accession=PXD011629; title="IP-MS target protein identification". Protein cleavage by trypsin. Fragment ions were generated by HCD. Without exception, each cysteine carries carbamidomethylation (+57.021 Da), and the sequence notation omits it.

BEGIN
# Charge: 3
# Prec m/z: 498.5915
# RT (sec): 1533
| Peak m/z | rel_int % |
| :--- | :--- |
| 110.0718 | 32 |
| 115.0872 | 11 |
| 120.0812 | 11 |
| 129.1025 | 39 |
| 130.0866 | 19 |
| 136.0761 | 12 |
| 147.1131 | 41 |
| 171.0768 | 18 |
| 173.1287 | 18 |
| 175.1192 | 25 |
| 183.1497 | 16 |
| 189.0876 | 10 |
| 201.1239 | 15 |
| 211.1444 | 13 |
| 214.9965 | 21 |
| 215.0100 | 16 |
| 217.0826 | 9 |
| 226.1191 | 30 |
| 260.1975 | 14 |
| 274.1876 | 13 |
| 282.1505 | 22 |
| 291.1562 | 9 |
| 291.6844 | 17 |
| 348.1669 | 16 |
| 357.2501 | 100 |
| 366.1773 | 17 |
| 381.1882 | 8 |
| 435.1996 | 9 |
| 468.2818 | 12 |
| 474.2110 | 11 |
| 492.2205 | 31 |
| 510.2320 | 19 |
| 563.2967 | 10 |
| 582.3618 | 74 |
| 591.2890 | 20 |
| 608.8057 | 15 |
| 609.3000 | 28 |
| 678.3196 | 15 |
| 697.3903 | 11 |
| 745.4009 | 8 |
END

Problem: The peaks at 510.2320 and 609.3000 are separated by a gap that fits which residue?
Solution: The observed gap, 99.0680, agrees with the residue mass of valine (V), 99.0684.

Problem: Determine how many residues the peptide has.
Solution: 14 amino acid residues.

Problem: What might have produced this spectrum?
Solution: EVHSGVSTDPQPLK
Conf.: very high, 99%

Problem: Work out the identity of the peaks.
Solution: 147.11 y1+ | 260.20 y2+ | 357.25 y3+ | 582.36 y5+ | 291.68 y5++ | 697.39 y6+ | 366.18 b3+ | 510.23 b5+ | 609.30 b6+ | 129.10 y1-H2O+ | 130.09 y1-NH3+ | 468.28 y4-NH3+ | 348.17 b3-H2O+ | 435.20 b4-H2O+ | 492.22 b5-H2O+ | 591.29 b6-H2O+ | 678.32 b7-H2O+ | 201.12 a2+ | 171.08 int. ST-H2O | 183.15 int. PL-CO | 189.09 int. ST | 211.14 int. PL | 217.08 int. TD | 226.12 int. PQ | 381.19 int. VHSG | 110.07 H immonium

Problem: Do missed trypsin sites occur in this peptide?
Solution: Count: 0.

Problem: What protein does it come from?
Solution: M1-specific T cell receptor beta chain (TRB, P0DSE2, Homo sapiens), residues 182 to 195 (shared; other genes: 2).

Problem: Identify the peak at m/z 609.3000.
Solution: The peak at m/z 609.3000 is the ion b6+, which here means the first 6 residues (EVHSGV), charge 1+.